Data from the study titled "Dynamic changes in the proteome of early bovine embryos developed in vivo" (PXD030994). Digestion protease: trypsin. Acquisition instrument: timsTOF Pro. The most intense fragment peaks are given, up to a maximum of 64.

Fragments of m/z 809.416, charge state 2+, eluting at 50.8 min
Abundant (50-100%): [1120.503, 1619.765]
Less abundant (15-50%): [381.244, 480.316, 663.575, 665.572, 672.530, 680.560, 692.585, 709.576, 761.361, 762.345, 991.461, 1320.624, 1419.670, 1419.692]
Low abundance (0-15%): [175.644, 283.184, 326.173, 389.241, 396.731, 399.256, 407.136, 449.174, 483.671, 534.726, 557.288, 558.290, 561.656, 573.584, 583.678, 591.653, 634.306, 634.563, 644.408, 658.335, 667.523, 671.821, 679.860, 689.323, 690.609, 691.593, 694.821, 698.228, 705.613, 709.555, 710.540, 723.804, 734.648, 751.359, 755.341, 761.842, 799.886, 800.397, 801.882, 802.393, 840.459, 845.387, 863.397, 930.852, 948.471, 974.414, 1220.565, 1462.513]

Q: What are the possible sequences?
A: VVVTVEQTEEDLEK - 0.99

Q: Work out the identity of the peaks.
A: 1120.503: y_9 | 762.345: y_6 | 480.316: b_5-18 | 991.461: y_8 | 1320.624: y_11 | 381.244: b_4-18 | 1419.692: y_12 | 800.397: prec-18^2+ | 845.387: y_7-18 | 863.397: y_7 | 389.241: y_3 | 751.359: y_13-17^2+ | 399.256: b_4

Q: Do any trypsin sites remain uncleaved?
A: None.

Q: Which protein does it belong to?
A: Serine palmitoyltransferase 1 (SPTLC1, Q3MHG1), residues 446 to 459.